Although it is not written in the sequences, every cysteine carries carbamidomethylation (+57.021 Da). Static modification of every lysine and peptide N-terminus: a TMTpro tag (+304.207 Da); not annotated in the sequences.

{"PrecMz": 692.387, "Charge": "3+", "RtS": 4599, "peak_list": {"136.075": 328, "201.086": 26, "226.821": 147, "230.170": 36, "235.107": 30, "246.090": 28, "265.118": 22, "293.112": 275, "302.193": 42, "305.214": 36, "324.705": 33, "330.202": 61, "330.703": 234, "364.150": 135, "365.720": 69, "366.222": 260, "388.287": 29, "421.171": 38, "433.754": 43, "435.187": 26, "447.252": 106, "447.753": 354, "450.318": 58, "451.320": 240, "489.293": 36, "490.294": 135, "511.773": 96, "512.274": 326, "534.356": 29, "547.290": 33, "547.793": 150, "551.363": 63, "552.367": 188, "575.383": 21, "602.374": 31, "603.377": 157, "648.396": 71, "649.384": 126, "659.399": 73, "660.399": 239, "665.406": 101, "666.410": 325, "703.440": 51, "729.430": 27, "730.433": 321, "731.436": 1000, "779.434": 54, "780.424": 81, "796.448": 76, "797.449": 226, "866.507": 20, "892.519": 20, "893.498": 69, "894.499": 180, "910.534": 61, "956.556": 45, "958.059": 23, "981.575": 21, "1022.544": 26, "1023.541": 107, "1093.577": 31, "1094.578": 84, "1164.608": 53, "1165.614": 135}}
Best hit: GQIGAYEAALMNTK
Confidence: almost certain, 99%
Share of listed intensity explained: 60%; Bond coverage: 12 of 13; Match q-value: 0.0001; Neutral mass: 2074.139 Da
Fragment annotation:
| m/z | ion |
|---|---|
| 451.32 | y1 |
| 552.37 | y2 |
| 666.41 | y3 |
| 797.45 | y4 |
| 910.53 | y5 |
| 981.58 | y6 |
| 490.29 | b2 |
| 603.38 | b3 |
| 660.40 | b4 |
| 731.44 | b5 |
| 894.50 | b6 |
| 1023.54 | b7 |
| 1094.58 | b8 |
| 1165.61 | b9 |
| 534.36 | y2-H2O |
| 648.40 | y3-H2O |
| 649.38 | y3-NH3 |
| 324.71 | y3-H2O(2+) |
| 779.43 | y4-H2O |
| 780.42 | y4-NH3 |
| 892.52 | y5-H2O |
| 575.38 | a3 |
| 703.44 | a5 |
| 866.51 | a6 |
| 201.09 | EA internal |
| 235.11 | AY internal |
| 246.09 | MN internal |
| 265.12 | YE-CO internal |
| 293.11 | YE internal |
| 364.15 | AYE internal |
| 421.17 | GAYE internal |
| 435.19 | AYEA internal |
| 136.08 | Imm-Y |
| 305.21 | cleaved tag |

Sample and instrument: Proteins were digested with trypsin. Which instrument? Orbitrap Fusion Lumos.